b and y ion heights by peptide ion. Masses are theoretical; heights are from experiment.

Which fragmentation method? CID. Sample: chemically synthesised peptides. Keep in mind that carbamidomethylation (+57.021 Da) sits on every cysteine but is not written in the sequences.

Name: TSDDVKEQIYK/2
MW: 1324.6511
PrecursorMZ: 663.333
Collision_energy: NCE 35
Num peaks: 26
189.087 2 b2
304.114 4 b3
310.176 33 y2
404.732 7 y6^2
419.141 28 b4
423.260 11 y3
452.206 1 b8^2
454.266 24 y7^2
508.748 2 b9^2
511.779 36 y8^2
518.209 17 b5
551.319 24 y4
569.293 48 y9^2
590.280 2 b10^2
612.809 34 y10^2
646.304 9 b6
680.361 55 y5
775.347 16 b7
808.456 100 y6
903.405 15 b8
907.525 56 y7
1016.490 43 b9
1022.552 17 y8
1137.579 23 y9
1179.553 23 b10
1224.611 1 y10

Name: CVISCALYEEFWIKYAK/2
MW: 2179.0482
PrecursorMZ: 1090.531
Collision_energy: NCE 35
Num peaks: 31
373.190 2 b3
381.213 6 y3
509.308 9 y4
620.253 1 b5
622.392 6 y5
688.848 1 y10^2
691.290 3 b6
745.390 3 y11^2
780.909 1 y12^2
804.374 5 b7
808.472 10 y6
860.924 2 y13^2
900.428 3 b14^2
904.440 17 y14^2
955.540 100 y7
960.982 20 y15^2
967.438 5 b8
1010.516 2 y16^2
1017.479 3 b16^2
1213.625 26 y9
1225.523 4 b10
1372.591 4 b11
1376.688 35 y10
1489.773 14 y11
1558.671 4 b12
1560.810 11 y12
1671.755 5 b13
1720.840 7 y13
1807.872 14 y14
1920.956 4 y15
1962.913 3 b15

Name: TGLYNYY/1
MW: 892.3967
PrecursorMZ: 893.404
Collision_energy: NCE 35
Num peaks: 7
345.145 4 y2
435.224 6 b4
459.187 9 y3
549.267 21 b5
622.251 12 y4
712.330 100 b6
735.335 4 y5

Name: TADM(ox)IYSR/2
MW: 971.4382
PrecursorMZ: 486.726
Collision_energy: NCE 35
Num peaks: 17
173.092 38 b2
175.119 18 y1
262.151 26 y2
269.653 5 y4^2
288.119 11 b3
343.171 8 y5^2
400.684 42 y6^2
425.214 53 y3
435.154 18 b4
436.203 26 y7^2
538.298 27 y4
548.238 18 b5
685.334 18 y5
711.302 9 b6
798.334 8 b7
800.361 100 y6
871.398 3 y7

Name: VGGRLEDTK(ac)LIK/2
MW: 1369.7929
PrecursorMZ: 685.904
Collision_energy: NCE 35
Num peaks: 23
260.197 8 y2
370.220 7 b4
373.281 8 y3
414.714 5 b8^2
483.304 4 b5
499.767 20 b9^2
501.298 6 y8^2
543.386 6 y4
556.309 14 b10^2
579.348 3 y9^2
607.859 4 y10^2
612.346 17 b6
612.851 4 b11^2
636.370 4 y11^2
644.434 83 y5
727.373 100 b7
759.461 12 y6
828.421 6 b8
888.504 5 y7
998.527 32 b9
1001.588 17 y8
1111.611 61 b10
1224.695 49 b11

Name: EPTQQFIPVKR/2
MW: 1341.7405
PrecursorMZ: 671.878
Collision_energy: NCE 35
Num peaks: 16
303.214 3 y2
456.209 3 b4
499.335 100 y4
508.306 11 y8^2
558.830 22 y9^2
584.267 6 b5
584.822 5 b10^2
607.356 63 y10^2
612.419 17 y5
731.336 3 b6
759.488 24 y6
844.420 12 b7
887.546 15 y7
941.473 5 b8
1015.605 4 y8
1168.636 3 b10

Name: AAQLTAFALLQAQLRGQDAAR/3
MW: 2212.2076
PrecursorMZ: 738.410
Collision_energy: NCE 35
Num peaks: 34
271.140 2 b3
317.193 3 y3
384.224 3 b4
432.220 1 y4
485.272 4 b5
507.776 7 y9^2
543.294 11 y10^2
556.309 6 b6
560.279 4 y5
607.323 18 y11^2
617.300 3 y6
663.865 10 y12^2
703.377 11 b7
720.408 100 y13^2
755.926 15 y14^2
773.401 1 y7
774.414 5 b8
798.965 5 b15^2
827.475 2 b16^2
829.460 31 y15^2
864.979 17 y16^2
886.485 2 y8
887.499 4 b9
891.505 3 b17^2
915.503 30 y17^2
949.018 2 b18^2
972.045 21 y18^2
984.537 5 b19^2
1000.583 8 b10
1014.544 3 y9
1020.055 2 b20^2
1036.074 2 y19^2
1085.581 1 y10
1199.678 3 b12